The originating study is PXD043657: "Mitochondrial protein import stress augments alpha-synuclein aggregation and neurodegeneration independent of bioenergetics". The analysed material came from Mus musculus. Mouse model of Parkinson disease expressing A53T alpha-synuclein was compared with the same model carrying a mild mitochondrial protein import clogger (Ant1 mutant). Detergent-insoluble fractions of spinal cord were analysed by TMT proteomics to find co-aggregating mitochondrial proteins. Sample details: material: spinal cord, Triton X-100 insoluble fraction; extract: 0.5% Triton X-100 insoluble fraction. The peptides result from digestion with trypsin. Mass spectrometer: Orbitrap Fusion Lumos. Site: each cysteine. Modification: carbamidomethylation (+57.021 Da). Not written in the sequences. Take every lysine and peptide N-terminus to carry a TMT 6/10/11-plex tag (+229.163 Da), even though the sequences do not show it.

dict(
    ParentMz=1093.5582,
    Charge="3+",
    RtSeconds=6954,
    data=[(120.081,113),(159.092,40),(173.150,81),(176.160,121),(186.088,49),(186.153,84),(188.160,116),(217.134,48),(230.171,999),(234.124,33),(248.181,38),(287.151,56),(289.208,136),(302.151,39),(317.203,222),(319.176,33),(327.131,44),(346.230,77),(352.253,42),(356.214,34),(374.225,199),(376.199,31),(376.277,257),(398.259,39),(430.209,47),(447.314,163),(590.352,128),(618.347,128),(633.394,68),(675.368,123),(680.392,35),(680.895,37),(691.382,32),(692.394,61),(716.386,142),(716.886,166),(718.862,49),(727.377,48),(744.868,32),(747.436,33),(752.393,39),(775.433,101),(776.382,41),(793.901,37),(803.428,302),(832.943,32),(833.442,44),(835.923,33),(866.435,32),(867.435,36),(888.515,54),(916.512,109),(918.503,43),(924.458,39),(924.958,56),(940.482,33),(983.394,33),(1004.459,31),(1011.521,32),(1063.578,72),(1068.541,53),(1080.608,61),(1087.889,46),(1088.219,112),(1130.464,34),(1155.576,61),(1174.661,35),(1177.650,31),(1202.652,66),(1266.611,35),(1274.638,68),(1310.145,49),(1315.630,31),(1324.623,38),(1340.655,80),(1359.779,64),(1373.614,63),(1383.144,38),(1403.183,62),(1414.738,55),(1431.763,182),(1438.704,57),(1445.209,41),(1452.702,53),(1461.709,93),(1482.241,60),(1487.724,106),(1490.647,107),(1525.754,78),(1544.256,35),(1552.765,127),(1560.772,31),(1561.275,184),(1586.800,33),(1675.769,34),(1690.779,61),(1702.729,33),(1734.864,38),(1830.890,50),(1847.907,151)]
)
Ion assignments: none
Likeliest peptide: none found
Neutral mass: 3277.653 Da